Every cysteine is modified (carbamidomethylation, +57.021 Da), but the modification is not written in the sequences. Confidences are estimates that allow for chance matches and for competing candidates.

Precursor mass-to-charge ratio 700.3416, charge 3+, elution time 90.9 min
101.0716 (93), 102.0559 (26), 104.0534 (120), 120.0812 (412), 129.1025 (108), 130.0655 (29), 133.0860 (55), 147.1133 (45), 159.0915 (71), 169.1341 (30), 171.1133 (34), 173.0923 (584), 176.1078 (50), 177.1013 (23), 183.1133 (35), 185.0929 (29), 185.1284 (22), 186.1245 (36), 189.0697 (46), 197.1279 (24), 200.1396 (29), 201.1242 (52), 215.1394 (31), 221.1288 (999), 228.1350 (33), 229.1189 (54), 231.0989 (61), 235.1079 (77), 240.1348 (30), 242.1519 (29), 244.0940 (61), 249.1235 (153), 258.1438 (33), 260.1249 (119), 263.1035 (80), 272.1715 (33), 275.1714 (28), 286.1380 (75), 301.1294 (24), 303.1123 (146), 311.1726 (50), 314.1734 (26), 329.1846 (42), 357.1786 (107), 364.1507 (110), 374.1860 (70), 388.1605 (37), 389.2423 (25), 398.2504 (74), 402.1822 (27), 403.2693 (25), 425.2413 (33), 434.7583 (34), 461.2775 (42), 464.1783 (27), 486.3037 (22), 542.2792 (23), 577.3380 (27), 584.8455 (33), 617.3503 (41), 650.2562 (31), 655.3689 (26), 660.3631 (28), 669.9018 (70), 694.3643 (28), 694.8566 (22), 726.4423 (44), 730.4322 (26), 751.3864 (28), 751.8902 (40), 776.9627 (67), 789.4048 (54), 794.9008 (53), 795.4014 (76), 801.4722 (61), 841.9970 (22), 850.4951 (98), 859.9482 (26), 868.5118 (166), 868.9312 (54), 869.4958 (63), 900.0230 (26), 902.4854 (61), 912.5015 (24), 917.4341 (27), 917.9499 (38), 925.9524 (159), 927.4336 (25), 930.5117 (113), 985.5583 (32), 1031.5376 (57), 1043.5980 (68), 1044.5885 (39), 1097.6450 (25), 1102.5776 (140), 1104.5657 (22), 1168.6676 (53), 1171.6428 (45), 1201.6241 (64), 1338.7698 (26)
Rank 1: TFDFSNWVAELEEQKQK
Estimated confidence: very high
Chemical formula: C95H139N23O31 | Monoisotopic mass: 2098.0007 Da | Measured neutral mass: 2098.003 Da
Ions assigned:
ion	m/z
imm(Q)	101.0716
imm(E)	102.0559
imm(F)	120.0812
y1-H2O	129.1025
y1	147.1133
imm(W)	159.0915
a2	221.1288
b2	249.1235
y2-NH3	258.1438
y2	275.1714
AEL internal	314.1734
b3	364.1507
SNW internal	388.1605
y3	403.2693
DFSN internal	464.1783
y5	660.3631
y11 2+	694.3643
y12 2+	751.3864
y12 2+ isotope	751.8902
y6	789.4048
y13 2+	794.9008
y13 2+ isotope	795.4014
y7	902.4854
y15-NH3 2+	917.4341
y15 2+	925.9524
y8	1031.5376
y9	1102.5776
y10	1201.6241

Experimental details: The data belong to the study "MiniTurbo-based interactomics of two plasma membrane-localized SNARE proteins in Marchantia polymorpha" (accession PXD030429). The material is from Marchantia polymorpha. The proteins underwent trypsin digestion. Recorded with HCD fragmentation (instrument: Q Exactive).